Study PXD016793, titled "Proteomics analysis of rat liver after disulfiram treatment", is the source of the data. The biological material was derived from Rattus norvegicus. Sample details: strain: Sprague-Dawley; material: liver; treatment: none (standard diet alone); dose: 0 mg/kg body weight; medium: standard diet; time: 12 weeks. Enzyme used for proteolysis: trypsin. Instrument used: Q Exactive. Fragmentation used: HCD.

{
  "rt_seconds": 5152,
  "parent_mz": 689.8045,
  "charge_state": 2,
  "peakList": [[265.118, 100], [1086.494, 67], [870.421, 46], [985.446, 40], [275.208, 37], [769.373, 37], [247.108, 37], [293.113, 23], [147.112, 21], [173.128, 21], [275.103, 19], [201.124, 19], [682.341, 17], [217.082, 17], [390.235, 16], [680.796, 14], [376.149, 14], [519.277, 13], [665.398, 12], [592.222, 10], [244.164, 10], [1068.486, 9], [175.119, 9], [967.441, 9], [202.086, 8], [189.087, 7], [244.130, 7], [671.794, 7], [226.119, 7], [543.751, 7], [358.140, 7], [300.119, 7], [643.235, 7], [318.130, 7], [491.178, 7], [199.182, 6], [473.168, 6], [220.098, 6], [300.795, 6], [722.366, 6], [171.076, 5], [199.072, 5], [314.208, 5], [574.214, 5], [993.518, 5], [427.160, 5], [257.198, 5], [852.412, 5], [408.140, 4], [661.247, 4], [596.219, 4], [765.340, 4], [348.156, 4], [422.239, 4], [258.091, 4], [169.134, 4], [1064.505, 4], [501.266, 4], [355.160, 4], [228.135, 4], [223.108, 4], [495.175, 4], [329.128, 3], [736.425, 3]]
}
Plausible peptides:
- EYTDTSYEDKK - 99%
Modified residues: none; Calculated monoisotopic mass: 1377.5936 Da; Error: +0.6 ppm; Bonds covered: 9 of 10; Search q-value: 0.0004
Annotation: 265.118: a2; 1086.494: y9; 870.421: y7; 985.446: y8; 275.208: y2; 769.373: y6; 293.113: b2; 147.112: y1; 275.103: b2-18; 682.341: y5; 217.082: int(TD); 390.235: y3; 680.796: precursor-18(2+); 376.149: b3-18; 519.277: y4; 592.222: b5-18; 1068.486: y9-18; 967.441: y8-18; 189.087: int(TS); 244.130: int(DK); 543.751: y9(2+); 300.119: int(TDT-18); 318.130: int(TDT); 491.178: b4-18; 171.076: int(TS-18); 199.072: int(TD-18); 257.198: y2-18; 852.412: y7-18; 408.140: int(YED); 501.266: y4-18; 495.175: int(SYED)